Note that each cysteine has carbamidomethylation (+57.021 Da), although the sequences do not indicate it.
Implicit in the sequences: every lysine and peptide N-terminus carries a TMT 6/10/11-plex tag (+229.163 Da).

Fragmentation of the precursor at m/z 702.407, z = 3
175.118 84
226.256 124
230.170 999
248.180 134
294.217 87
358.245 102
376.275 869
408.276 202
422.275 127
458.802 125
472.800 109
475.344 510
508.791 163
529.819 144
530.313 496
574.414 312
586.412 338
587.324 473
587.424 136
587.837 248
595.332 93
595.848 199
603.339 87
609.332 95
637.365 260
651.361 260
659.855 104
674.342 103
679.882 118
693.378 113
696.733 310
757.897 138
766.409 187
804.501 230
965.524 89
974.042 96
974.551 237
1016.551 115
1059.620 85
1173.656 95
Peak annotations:
- 376.275: y1 +K
- 475.344: y2 +V
- 574.414: y3 +V
- 804.501: y5 +TE
- 587.424: b1 +K
- 294.217: b1²⁺
- 358.245: b2²⁺ +Q
- 422.275: b3²⁺ +Q
- 472.800: b4²⁺ +T
- 1059.620: b5 +N[Deamidated]
- 530.313: b5²⁺
- 1173.656: b6 +N
- 651.361: b7²⁺ +Q
- 766.409: b9²⁺ +TE
- 693.378: b8-NH3²⁺
- 757.897: b9-NH3²⁺
- 696.733: parent-NH3³⁺
- 230.170: whole tag
Proposed sequence: KQQTN[Deamidated]NQTEVVK
Confidence: strong, 90%
Alternative assignments: KQQTNN[Deamidated]QTEVVK [very weak, 5%]
Chemical formula: C82[13C]12H160N21[15N]3O29; Monoisotopic mass: 2104.2097 Da; Matched intensity: 59%; Bonds covered: 10 of 11; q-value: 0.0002; From protein: DBIRD complex subunit ZNF326 (ZNF326, Q5BKZ1); Order not shown by the fragments: T8-E9

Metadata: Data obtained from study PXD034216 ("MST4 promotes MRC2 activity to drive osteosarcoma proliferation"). Derived from Homo sapiens. Sample details: strain: SaOS-2; material: osteosarcoma cells; tmt mix: MST4 overexpression and empty vector control, three replicates each. Digest: trypsin. The fragmentation method was HCD, and the measurements were made on Orbitrap Fusion.